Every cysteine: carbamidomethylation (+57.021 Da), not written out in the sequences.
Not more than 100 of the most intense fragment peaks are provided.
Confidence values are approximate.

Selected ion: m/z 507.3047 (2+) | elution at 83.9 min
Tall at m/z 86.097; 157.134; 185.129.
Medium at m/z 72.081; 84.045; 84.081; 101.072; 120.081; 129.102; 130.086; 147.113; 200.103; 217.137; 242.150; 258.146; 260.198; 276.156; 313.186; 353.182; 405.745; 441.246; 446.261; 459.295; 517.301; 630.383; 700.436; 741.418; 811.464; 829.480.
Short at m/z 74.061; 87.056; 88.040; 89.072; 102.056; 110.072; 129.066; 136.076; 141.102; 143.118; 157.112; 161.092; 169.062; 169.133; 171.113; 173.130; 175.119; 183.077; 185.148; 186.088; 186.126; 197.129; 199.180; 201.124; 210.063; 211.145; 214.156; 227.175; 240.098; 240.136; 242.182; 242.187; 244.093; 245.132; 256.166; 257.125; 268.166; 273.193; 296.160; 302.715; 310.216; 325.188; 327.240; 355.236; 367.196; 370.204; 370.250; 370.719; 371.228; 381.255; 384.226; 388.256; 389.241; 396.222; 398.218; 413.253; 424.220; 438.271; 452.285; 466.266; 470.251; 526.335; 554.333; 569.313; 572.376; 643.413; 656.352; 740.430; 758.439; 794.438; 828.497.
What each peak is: 84.045 is imm E-H2O, 84.081 is imm K-NH3, 86.097 is imm L/I, 101.072 is imm Q, 102.056 is imm E, 129.066 is int AG, 129.102 is y1-H2O, 130.086 is y1-NH3, 143.118 is int GI-CO, 147.113 is y1, 157.134 is a2, 171.113 is int GI, 185.129 is b2, 200.103 is int AQ, 214.156 is int QL-CO, 242.150 is int QL, 256.166 is b3, 258.146 is y2-H2O, 276.156 is y2, 313.186 is int LAQ, 355.236 is int LAGI, 367.196 is b4-NH3, 370.719 is y7-H2O++, 371.228 is y3-H2O, 384.226 is b4, 389.241 is y3, 446.261 is y4, 517.301 is y5, 630.383 is y6, 740.430 is y7-H2O, 741.418 is y7-NH3, 758.439 is y7, 811.464 is y8-H2O, 829.480 is y8
Peptide matches:
1. ALAQLAGIEK (99%)
Mods: none
Elemental formula: C45H80N12O14
Matched intensity: 70%
Cleavages seen: 8 of 9
From protein: MICOS complex subunit MIC60-2 (immt-2, Q9XXN2)
Position in protein: 435-444
Measured neutral mass: 1012.595 Da
Stretches of unproven order: A1-L2

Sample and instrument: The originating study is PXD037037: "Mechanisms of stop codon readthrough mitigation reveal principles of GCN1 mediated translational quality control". Species listed for the study: Caenorhabditis elegans and Homo sapiens. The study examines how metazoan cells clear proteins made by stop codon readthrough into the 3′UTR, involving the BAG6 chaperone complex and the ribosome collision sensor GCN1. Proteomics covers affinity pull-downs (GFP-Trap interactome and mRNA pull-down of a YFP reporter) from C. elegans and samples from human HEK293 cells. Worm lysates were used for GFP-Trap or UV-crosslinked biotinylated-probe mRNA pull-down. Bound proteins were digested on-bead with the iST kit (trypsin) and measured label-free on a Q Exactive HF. The proteins were cleaved with trypsin. For these measurements the instrument was Q Exactive HF and fragmentation was done by HCD.